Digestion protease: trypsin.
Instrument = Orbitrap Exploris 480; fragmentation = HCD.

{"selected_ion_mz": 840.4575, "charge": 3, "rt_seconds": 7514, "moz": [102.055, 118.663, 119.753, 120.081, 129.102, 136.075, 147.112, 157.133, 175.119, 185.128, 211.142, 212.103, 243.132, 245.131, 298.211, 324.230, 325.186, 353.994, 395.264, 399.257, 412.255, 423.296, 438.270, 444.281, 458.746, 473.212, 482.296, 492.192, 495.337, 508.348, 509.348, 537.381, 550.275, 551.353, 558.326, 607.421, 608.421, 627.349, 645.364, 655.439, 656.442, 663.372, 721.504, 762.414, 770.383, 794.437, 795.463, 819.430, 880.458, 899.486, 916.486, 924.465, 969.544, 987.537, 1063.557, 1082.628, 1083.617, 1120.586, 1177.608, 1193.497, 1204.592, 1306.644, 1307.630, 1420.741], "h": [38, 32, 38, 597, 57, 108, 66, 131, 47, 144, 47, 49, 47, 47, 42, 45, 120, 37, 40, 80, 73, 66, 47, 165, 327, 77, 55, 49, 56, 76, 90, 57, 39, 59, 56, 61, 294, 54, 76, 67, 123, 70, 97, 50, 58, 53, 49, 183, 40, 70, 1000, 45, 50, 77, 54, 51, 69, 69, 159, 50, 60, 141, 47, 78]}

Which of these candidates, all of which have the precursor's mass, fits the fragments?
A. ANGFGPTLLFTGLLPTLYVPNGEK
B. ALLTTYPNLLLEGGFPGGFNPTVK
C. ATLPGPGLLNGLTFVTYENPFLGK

B; ALLTTYPNLLLEGGFPGGFNPTVK. b and y ions that find a matching peak: 1 for A, 17 for B and 1 for C.

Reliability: 99%
Peak annotations: 147.112 (y1) | 444.281 (y4) | 558.326 (y5) | 762.414 (y7) | 819.430 (y8) | 916.486 (y9) | 458.746 (y9 2+) | 1063.557 (y10) | 1120.586 (y11) | 1177.608 (y12) | 1306.644 (y13) | 880.458 (y17 2+) | 185.128 (b2) | 298.211 (b3) | 399.257 (b4) | 663.372 (b6) | 987.537 (b9) | 129.102 (y1-H2O) | 482.296 (b5-H2O) | 645.364 (b6-H2O) | 969.544 (b9-H2O) | 1082.628 (b10-H2O) | 1083.617 (b10-NH3) | 157.133 (a2) | 212.103 (PN internal) | 243.132 (LE internal) | 325.186 (PNL internal) | 438.270 (PNLL internal) | 473.212 (PGGFN internal) | 551.353 (PNLLL internal) | 102.055 (E immonium) | 120.081 (F immonium) | 136.075 (Y immonium)